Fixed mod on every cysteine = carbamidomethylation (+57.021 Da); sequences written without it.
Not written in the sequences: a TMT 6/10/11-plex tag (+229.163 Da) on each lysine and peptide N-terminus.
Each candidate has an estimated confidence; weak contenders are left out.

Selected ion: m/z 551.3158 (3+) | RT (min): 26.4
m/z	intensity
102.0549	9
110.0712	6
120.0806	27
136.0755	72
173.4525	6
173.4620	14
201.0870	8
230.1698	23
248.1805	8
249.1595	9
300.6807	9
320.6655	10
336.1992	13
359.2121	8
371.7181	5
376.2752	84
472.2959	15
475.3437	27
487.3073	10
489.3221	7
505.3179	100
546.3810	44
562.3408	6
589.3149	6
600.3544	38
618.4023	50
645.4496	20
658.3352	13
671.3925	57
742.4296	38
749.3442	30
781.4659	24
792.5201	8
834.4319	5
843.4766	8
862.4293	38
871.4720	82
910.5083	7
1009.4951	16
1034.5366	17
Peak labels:
y1 376.28
y2 505.32
y3 618.40
y4 781.47
y5 910.51
b1 359.21
b2 472.30
b3 600.35
b4 671.39
b5 742.43
b6 871.47
b7 1034.54
y2-H2O 487.31
a6 843.48
int(AE) 201.09
imm(E) 102.05
imm(Y) 136.08
whole tag 230.17
Candidates, best first:
1. ELQAAEYLEK - 99%
Modifications: only the fixed ones | Theoretical neutral mass: 1650.9234 Da | Matched intensity: 67% | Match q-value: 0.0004 | Protein match: EF-hand calcium-binding domain-containing protein 10 (EFCAB10, A6NFE3) | Position in protein: 7-16 | Taxon: Homo sapiens | Order taken from the database: none

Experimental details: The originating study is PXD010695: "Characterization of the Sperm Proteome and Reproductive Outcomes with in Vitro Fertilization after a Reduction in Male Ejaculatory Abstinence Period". Organism: Homo sapiens. Sample details: material: sperm from semen; clinical group: normal. The proteins had been digested by trypsin. The fragmentation method was HCD, and the measurements were made on Orbitrap Fusion.